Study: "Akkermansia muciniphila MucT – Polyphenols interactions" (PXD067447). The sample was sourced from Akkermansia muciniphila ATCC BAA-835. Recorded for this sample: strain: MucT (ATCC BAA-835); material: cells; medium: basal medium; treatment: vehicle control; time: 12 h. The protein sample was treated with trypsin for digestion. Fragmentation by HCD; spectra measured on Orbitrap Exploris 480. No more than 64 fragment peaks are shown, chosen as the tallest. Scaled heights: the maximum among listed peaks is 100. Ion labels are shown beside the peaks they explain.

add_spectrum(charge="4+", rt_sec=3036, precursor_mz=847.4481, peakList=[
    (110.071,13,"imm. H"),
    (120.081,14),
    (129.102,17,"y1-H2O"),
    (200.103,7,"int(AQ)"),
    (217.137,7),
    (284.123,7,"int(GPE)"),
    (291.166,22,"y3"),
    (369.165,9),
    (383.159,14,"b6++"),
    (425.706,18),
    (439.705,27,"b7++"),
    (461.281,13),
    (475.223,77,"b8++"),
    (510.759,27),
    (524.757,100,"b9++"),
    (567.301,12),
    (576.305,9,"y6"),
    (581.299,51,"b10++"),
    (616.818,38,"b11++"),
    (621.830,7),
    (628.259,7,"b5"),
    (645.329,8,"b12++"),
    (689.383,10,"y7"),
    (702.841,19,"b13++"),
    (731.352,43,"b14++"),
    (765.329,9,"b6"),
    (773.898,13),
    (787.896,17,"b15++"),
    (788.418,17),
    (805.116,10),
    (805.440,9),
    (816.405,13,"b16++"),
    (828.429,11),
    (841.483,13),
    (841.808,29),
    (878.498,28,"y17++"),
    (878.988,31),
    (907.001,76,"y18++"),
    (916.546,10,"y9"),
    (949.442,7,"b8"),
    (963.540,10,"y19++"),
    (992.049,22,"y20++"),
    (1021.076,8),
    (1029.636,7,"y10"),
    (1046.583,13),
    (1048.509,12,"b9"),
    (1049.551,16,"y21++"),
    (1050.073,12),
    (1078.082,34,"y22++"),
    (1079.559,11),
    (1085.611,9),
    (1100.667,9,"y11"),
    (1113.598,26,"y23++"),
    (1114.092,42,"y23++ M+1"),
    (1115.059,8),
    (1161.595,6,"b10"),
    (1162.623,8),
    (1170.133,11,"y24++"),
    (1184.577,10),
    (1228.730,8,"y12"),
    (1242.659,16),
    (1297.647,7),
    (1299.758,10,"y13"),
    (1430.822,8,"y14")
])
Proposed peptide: SEHHHHIAVLAGDGIGPEVMAQALKVLDAVSGK (0.99)
Mods: none
Chemical formula: C148H240N44O45S
Monoisotopic mass: 3385.7565 Da
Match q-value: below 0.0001
Source protein: 3-isopropylmalate dehydrogenase (leuB, B2UQ84)
Location: 2-34
Taxon: Akkermansia muciniphila
Stretches of unproven order: S1-H5, P17-V19, K25-V26, D28-V30, S31-K33